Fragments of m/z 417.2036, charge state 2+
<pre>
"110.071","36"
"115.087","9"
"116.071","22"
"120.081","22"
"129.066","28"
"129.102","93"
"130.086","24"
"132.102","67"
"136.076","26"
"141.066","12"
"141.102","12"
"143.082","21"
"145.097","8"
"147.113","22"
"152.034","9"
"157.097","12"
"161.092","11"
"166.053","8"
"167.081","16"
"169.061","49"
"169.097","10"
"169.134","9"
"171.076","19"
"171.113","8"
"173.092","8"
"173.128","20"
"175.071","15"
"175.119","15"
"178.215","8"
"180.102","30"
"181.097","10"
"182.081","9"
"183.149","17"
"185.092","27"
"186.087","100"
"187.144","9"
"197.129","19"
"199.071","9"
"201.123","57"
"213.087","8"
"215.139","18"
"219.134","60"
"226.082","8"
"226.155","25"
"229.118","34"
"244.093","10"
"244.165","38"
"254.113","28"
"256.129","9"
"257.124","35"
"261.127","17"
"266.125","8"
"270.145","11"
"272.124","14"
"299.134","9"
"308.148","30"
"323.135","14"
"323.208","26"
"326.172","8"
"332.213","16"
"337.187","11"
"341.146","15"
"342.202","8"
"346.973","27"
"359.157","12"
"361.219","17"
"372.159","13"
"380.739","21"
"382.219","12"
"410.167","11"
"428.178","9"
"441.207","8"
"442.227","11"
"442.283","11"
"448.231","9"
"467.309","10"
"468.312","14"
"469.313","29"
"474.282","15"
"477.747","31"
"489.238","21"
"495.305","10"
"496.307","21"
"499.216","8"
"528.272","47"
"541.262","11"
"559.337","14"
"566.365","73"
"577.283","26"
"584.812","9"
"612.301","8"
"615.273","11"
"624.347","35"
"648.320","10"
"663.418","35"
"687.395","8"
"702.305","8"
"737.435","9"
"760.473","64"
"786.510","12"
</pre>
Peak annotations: y1 132.10, y2 219.13, y6 577.28, y7 648.32, b2 186.09, b3 257.12, b5 441.21, b7 615.27, b8 702.31, y2-H2O 201.12, b2-NH3 169.06, internal-PSS-H2O 254.11, internal-APS 256.13, internal-PSS 272.12, internal-PSSS 359.16
Interpretation: GQAPSSSSL (confident)
Mods: none
Monoisotopic mass: 832.3927 Da
Matched intensity: 24%
Bond coverage: 5 of 8
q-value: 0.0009
Protein match: E3 ubiquitin-protein ligase UBR4 (UBR4, Q5T4S7)
Residues: 2845-2853
Organism: Homo sapiens
Measured neutral mass: 832.393 Da
Stretches of unproven order: G1-Q2, P4-S5

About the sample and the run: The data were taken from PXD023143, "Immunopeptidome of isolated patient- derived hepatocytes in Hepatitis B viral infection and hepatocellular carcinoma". Material from Homo sapiens was analysed. Enzyme field: none; sample not digested. The spectra come from Orbitrap Fusion Lumos, and fragmentation was by HCD.